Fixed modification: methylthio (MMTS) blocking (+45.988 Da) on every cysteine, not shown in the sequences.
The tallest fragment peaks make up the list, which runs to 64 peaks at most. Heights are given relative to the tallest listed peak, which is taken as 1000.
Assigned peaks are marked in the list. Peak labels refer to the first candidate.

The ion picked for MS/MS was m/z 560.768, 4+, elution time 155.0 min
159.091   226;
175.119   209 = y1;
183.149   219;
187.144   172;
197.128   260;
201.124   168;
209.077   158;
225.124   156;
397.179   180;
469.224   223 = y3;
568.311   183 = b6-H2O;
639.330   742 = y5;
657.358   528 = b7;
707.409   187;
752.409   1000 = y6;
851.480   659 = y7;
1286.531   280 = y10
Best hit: KIEGASASPICCHVLGIYMR (probable, 90%)
Modifications: only the fixed ones; Elemental formula: C95H158N26O26S5; Monoisotopic mass: 2239.0444 Da; Share of listed intensity explained: 69%; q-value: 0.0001; Protein: N-terminal acetyltransferase A complex subunit NAT1 (NAT1, P12945); Neutral mass: 2239.043 Da; Order not fixed by the main ion series: K1-A7, S8-I10, C11-H13, G16-I17, Y18-M19

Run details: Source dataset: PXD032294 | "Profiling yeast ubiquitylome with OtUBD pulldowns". This sample is of Saccharomyces cerevisiae origin. Recorded for this sample: material: whole cell lysate, affinity pulldown eluate; medium: YPD; time: mid-exponential phase. Digestion was done with trypsin. The measurements were made on Q Exactive.